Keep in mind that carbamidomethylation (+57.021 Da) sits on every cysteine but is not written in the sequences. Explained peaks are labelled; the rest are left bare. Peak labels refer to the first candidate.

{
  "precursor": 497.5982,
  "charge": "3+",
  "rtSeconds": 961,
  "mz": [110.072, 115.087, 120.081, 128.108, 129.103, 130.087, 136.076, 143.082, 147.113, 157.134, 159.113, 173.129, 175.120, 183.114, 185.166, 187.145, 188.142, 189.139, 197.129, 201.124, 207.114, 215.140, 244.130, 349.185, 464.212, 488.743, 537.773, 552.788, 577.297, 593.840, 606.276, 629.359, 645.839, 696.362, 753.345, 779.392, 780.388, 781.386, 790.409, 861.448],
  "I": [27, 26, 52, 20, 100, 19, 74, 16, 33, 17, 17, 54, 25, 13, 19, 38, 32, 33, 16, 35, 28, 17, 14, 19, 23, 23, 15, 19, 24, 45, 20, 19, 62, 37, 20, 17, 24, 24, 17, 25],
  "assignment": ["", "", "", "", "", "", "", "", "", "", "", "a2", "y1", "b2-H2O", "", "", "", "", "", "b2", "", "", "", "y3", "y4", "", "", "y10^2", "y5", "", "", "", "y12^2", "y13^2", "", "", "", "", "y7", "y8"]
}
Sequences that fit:
#1 VTSVDKANVIDSSR, 75%
#2 VTSVDKANVLDSSR, 20%
The sequence fits with Ile and with Leu.
Measured neutral mass: 1489.773 Da

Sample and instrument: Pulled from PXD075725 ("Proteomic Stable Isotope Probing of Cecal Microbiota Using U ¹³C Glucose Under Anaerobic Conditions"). Sample details: organism: mouse cecal microbiota; treatment: 100% U-13C glucose labelling; medium: deoxygenated M9 medium with 0.3 g/L sodium thioglycolate; setting: anaerobic incubation. The digest was prepared with trypsin. The instrument in this experiment was Orbitrap Fusion Lumos; ions were fragmented by HCD.